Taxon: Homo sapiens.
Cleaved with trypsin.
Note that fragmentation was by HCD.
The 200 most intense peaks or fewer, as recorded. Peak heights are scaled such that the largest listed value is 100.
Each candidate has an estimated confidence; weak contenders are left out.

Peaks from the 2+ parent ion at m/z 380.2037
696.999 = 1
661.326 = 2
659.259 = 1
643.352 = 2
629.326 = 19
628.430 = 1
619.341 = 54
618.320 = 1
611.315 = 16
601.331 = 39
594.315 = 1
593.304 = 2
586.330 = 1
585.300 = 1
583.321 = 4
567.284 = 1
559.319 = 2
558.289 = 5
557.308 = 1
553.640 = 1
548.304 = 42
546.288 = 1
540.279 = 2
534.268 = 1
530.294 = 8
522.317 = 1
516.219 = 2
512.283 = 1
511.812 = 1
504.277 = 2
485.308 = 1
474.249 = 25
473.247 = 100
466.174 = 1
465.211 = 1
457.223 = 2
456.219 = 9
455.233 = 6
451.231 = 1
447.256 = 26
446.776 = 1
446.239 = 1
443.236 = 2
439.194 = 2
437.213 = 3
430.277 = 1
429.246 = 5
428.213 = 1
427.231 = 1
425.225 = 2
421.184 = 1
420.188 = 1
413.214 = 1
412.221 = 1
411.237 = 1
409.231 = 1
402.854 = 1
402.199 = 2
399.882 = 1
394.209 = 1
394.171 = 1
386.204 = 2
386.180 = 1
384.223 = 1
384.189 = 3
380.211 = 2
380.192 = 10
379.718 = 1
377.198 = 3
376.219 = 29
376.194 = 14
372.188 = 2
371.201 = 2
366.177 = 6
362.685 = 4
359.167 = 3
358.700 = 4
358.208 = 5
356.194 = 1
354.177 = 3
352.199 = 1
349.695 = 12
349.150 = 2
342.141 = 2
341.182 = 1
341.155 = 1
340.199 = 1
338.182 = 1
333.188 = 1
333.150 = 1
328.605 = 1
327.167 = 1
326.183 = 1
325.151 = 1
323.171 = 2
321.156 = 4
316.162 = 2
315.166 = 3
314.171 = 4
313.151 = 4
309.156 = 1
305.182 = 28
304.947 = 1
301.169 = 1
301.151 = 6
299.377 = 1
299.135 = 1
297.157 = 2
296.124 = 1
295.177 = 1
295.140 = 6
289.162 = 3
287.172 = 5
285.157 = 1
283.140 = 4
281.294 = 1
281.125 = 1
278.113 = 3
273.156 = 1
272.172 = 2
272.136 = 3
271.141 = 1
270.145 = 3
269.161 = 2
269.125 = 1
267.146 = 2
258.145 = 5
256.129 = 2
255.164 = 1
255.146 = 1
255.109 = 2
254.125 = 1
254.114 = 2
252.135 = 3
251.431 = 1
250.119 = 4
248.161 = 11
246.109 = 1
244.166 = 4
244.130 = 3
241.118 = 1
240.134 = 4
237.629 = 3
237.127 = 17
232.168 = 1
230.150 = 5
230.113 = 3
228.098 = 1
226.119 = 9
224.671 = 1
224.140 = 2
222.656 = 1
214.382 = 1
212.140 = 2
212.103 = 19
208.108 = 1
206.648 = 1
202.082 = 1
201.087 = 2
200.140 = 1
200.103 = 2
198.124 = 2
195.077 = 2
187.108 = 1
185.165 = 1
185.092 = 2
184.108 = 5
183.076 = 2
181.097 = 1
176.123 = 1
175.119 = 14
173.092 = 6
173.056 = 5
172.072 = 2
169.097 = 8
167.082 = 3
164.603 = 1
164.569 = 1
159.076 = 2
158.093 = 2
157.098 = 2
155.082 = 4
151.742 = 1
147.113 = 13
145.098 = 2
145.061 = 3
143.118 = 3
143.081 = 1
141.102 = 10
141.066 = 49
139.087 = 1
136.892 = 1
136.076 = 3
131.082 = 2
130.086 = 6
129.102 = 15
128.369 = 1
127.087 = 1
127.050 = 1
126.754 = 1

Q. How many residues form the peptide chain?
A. 8 residues.

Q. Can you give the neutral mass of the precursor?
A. Using (m/z − 1.00728) × 2, the mass is 758.393 Da.

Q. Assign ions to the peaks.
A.
619.341,y7
141.066,b1
548.304,y6
601.331,y7-H2O
376.219,y4
305.182,y3
447.256,y5
212.103,b2
129.102,y1-H2O
147.113,y1
248.161,y2
226.119,internal ATA-H2O
530.294,y6-H2O
130.086,y1-NH3
366.177,b4-H2O
295.140,b3-H2O
173.092,internal AT
301.151,internal TAAG
429.246,y5-H2O
287.172,y3-H2O
358.208,y4-H2O
230.150,y2-H2O
184.108,a2
155.082,internal AT-H2O
313.151,b3
384.189,b4
437.213,b5-H2O
244.130,internal ATA
315.166,internal ATAA
230.113,internal AGT
159.076,internal GT
200.103,internal AAG
145.098,internal AT-CO
371.201,p-H2O^2+
131.082,internal GT-CO
301.169,y7-H2O^2+
143.081,internal AA
285.157,a3
356.194,a4

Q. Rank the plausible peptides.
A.
  [Carbamyl]-PATAAGTK, confident, 99%

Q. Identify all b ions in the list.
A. b1, b2, b3 and b4.

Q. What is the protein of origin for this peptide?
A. Histone H1.3 (H1-3, P16402), residues 162 to 169.